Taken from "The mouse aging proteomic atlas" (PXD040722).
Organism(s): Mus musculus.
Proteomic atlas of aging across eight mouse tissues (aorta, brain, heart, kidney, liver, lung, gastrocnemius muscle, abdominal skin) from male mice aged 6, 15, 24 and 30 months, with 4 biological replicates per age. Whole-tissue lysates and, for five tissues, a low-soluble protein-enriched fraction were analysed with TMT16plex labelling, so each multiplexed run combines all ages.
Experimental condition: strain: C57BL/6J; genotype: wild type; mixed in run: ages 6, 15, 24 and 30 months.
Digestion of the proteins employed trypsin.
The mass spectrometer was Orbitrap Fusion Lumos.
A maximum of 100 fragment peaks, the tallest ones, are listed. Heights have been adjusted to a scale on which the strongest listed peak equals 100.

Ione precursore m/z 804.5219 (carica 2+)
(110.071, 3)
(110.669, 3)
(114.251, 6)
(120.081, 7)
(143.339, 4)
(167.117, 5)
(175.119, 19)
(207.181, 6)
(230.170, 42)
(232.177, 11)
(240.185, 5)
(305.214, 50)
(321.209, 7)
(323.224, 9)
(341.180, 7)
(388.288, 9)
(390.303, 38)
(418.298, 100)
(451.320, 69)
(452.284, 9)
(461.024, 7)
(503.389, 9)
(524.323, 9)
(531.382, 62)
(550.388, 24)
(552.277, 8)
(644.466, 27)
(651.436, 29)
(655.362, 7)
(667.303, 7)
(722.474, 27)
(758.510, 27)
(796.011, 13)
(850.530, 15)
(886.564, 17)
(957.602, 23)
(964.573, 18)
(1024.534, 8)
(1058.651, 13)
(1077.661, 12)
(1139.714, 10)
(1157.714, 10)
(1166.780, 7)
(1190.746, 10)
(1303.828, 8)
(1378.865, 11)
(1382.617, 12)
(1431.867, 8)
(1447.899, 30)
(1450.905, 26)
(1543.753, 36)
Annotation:
451.320: y1 +K(+304.21)
550.388: y2 +V
651.436: y3 +T
722.474: y4 +A
850.530: y5 +Q
964.573: y6 +N
1077.661: y7 +L
1190.746: y8 +L
418.298: b1 +(+304.21)-I
531.382: b2 +L
644.466: b3 +L
758.510: b4 +N
886.564: b5 +Q
957.602: b6 +A
1058.651: b7 +T
1157.714: b8 +V
1139.714: b8-H2O
390.303: a1
503.389: a2
796.011: precursor-NH3++
305.214: intact tag
Peptide call: (+304.21)-ILLNQATVK(+304.21)
Confidence: very strong, 99%
Next best: none
Calculated monoisotopic mass: 1607.0267 Da | Explained intensity: 64% | Bond coverage: 8 of 8 | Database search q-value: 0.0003 | Protein match: ATP-sensitive inward rectifier potassium channel 15 (Kcnj15, O88932) | Location: 228-236 | Protein's organism: Mus musculus | Neutral mass: 1607.029 Da